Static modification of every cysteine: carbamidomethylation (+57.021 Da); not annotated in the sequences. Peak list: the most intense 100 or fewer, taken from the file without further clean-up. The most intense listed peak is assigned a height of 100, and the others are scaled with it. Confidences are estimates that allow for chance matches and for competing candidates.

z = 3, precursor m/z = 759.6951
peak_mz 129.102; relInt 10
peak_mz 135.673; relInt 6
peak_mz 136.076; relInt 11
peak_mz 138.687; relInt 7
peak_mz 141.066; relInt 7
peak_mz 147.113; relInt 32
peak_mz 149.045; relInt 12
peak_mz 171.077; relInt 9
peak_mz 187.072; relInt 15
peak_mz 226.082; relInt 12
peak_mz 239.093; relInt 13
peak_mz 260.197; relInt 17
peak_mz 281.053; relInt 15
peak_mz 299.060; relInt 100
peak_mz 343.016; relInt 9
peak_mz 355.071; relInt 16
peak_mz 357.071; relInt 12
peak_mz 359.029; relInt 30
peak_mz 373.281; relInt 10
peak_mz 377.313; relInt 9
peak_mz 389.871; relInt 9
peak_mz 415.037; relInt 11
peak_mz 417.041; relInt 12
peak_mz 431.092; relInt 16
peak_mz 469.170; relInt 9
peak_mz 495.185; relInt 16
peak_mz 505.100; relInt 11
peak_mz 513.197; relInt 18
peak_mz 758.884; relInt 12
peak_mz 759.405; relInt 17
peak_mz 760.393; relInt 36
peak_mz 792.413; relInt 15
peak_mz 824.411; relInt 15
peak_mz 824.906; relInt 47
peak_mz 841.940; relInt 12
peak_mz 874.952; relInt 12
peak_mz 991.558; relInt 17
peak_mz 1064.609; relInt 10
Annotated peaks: 147.113 y1, 260.197 y2, 373.281 y3, 991.558 y9, 824.411 y14 2+, 187.072 b2, 129.102 y1-H2O, 1064.609 y10-CH4SO, 792.413 y14-CH4SO 2+, 513.197 b5-H2O
Possible sequences:
1. EGENTVDQEFHGLDM(+15.99)SVLLK (90%)
Chemical formula: C97H153N25O36S
Mass error: +0.2 ppm
Source protein: Vacuolar protein-sorting-associated protein 25 (LOC113501516, A0A7E5WCQ0)

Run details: Species in the dataset: Spodoptera frugiperda and Trichoplusia ni. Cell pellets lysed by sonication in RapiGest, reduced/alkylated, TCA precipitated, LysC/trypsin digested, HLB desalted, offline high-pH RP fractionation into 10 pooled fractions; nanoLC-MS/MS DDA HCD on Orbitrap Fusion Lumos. Experimental condition: strain: High Five; material: cells; extract: tryptic peptides, high pH reversed-phase prefractionated; method: MaxQuant Andromeda peak list, HCD FTMS. enzyme=trypsin. The software merged each recognised isotope cluster into one peak at charge 1.